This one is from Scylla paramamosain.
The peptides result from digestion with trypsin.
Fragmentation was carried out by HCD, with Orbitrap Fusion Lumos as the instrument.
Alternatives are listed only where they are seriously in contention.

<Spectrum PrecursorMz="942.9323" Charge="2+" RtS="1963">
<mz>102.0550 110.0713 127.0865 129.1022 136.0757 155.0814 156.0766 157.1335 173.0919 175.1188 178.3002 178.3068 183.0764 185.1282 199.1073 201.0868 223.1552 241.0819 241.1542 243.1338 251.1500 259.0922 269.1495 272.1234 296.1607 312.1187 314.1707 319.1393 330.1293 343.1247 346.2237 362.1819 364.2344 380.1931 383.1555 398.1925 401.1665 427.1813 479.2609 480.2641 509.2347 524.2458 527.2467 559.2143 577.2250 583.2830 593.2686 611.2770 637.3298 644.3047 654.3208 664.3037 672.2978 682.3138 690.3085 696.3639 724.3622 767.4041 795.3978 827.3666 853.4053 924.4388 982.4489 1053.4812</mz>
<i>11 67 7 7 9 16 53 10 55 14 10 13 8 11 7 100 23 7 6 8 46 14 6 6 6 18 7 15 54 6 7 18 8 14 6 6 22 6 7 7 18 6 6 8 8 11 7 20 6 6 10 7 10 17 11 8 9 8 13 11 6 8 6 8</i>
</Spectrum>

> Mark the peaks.
156.0766 = y1; 319.1393 = y2; 577.2250 = y4; 690.3085 = y5; 827.3666 = y6; 201.0868 = b2; 330.1293 = b3; 401.1665 = b4; 559.2143 = y4-H2O; 672.2978 = y5-H2O; 183.0764 = b2-H2O; 312.1187 = b3-H2O; 383.1555 = b4-H2O; 173.0919 = a2; 157.1335 = AL-CO internal; 185.1282 = AL internal; 223.1552 = LH-CO internal; 241.0819 = EE-H2O internal; 243.1338 = EL internal; 251.1500 = LH internal; 259.0922 = EE internal; 296.1607 = EAL-H2O internal; 314.1707 = EAL internal; 362.1819 = ELH-H2O internal; 364.2344 = LHL internal; 380.1931 = ELH internal; 509.2347 = HLEE internal; 102.0550 = immonium E; 110.0713 = immonium H; 136.0757 = immonium Y

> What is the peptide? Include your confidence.
AEEALASGSELHLEEYH - 99%

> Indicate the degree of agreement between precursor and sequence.
The calculated m/z comes out at 942.9341, for an error of -2.0 ppm.

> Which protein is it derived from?
Hemocyanin subunit 1 (A0A0U1ZVT9), residues 566 to 582.